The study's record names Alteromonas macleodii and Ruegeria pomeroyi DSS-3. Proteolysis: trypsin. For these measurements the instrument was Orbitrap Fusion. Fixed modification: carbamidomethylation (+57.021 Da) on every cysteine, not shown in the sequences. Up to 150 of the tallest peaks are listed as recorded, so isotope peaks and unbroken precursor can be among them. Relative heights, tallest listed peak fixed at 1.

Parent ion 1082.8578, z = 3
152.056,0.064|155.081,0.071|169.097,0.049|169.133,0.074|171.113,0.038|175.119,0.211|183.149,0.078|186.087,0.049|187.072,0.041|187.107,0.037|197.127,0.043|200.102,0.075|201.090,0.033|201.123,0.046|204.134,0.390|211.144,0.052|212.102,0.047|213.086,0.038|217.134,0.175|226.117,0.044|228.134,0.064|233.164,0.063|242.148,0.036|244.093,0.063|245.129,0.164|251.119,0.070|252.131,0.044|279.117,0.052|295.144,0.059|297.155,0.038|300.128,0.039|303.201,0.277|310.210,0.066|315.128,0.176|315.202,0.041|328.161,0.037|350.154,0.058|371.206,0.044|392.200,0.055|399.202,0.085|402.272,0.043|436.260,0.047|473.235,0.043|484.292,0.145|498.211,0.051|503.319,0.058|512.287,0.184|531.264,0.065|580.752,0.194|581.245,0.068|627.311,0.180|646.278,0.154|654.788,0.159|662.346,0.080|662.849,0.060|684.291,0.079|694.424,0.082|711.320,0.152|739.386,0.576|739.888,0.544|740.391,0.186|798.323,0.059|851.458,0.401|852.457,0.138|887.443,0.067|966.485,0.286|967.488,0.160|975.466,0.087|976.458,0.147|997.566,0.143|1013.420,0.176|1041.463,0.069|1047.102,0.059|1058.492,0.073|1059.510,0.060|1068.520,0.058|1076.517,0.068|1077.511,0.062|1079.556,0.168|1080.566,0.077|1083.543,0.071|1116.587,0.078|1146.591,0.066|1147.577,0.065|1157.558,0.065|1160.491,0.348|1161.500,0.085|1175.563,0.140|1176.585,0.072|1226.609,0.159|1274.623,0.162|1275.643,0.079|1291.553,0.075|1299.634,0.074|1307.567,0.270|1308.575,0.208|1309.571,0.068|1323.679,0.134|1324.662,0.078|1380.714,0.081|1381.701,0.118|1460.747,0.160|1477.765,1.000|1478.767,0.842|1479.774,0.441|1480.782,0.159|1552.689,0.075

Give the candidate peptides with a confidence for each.
1. AQDPNSANSQFFIMFAPGPFLDGQYTVVGK 0.99

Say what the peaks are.
internal-PG	155.08
internal-AP	169.10
internal-AN	186.09
y2-17	187.11
b2	200.10
internal-TV	201.12
y2	204.13
internal-PN	212.10
internal-DP	213.09
internal-IM-28	217.13
internal-APG	226.12
internal-QD	244.09
internal-IM	245.13
internal-MF-28	251.12
internal-PGP	252.13
internal-MF	279.12
internal-FF	295.14
y3	303.20
b3	315.13
internal-MFA	350.15
internal-FIM	392.20
internal-PGPF	399.20
y4	402.27
internal-PFLD	473.24
y5	503.32
internal-PGPFL	512.29
internal-PGPFLD	627.31
y12^2	662.35
y12^2 13C	662.85
b7	684.29
y14^2	739.39
y14^2 13C	739.89
y14^2 13C2	740.39
b8	798.32
y8	851.46
y8 13C	852.46
y9	966.49
y9 13C	967.49
b10	1013.42
y10	1079.56
y10 13C	1080.57
b11	1160.49
b11 13C	1161.50
b12	1307.57
b12 13C	1308.58
b12 13C2	1309.57
y12	1323.68
y13	1380.71
y14-17	1460.75
y14	1477.77
y14 13C	1478.77
y14 13C2	1479.77
y14 13C3	1480.78

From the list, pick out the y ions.
y2, y3, y4, y5, y8, y9, y10, y12, y13 and y14.

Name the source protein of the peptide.
Peptidyl-prolyl cis-trans isomerase (SPO2233, Q5LR96, Ruegeria pomeroyi), residues 117 to 146.